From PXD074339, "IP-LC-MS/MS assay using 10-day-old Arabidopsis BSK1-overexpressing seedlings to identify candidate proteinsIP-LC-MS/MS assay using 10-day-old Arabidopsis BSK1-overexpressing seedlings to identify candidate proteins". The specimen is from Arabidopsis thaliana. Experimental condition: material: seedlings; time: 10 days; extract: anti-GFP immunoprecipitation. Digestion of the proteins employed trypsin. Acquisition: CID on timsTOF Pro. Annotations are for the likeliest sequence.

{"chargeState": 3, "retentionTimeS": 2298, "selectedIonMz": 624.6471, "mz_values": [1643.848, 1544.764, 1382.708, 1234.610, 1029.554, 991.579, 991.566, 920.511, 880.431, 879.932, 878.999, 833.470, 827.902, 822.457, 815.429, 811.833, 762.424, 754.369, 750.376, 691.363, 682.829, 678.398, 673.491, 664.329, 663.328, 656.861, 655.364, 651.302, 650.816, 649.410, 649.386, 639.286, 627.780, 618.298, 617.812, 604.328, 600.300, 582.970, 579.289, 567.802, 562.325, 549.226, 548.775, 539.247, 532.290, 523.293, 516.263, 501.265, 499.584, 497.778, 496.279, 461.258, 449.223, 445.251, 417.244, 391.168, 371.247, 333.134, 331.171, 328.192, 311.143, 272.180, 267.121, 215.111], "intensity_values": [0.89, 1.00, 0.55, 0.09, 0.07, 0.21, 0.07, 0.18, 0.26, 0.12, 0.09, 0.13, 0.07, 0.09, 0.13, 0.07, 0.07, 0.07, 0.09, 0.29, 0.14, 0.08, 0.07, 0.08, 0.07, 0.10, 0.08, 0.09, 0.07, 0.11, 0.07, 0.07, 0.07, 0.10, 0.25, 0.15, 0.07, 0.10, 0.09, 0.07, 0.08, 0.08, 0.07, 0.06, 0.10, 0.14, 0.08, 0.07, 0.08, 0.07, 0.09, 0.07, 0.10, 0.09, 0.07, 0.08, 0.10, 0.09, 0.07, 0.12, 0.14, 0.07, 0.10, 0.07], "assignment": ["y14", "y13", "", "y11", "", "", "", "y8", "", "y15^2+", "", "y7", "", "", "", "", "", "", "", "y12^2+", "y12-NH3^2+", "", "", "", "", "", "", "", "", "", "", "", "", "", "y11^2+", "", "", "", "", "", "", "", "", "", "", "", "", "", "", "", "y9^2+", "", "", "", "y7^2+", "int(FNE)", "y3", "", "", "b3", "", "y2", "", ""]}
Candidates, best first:
1. IDVYFNEASGGK(+57.02)YVPR - 70%
2. anything else - 30%
Precursor neutral mass: 1870.919 Da